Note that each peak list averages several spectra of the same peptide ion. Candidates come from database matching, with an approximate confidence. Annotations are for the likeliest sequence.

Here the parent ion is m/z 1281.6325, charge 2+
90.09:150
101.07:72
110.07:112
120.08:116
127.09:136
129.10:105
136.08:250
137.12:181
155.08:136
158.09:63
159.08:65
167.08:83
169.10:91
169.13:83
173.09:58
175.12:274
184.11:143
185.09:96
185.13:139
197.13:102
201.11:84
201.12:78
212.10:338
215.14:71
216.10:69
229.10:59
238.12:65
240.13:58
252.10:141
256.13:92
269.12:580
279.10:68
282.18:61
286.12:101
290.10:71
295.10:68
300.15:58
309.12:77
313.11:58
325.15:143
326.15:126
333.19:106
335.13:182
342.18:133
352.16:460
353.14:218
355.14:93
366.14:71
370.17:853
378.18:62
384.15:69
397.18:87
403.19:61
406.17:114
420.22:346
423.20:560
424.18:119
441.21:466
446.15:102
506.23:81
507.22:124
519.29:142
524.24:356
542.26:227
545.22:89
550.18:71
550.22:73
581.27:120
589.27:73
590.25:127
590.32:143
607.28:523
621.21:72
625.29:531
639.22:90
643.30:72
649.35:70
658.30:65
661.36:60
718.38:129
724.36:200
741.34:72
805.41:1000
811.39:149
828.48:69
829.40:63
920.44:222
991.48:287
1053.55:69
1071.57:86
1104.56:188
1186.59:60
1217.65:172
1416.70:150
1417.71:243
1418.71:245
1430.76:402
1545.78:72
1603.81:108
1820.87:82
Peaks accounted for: y1 (175.12) | y3 (333.19) | y4 (420.22) | y5 (519.29) | y6 (590.32) | y7 (661.36) | y8 (718.38) | y9 (805.41) | y10 (920.44) | y11 (991.48) | y12 (1104.56) | y13 (1217.65) | y16 (1430.76) | y4-NH3 (403.19) | a1 (158.09) | internal-SGA (216.10) | internal-LAD (300.15)
Sequences that fit:
* (+71.04)-NGGAATTVSMGNGGVLLADSGAAVSGTR | fairly high, 90%
Monoisotopic mass: 2561.2504 Da | Explained intensity: 23%

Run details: The biological material was derived from Escherichia coli. The fragments were produced by HCD.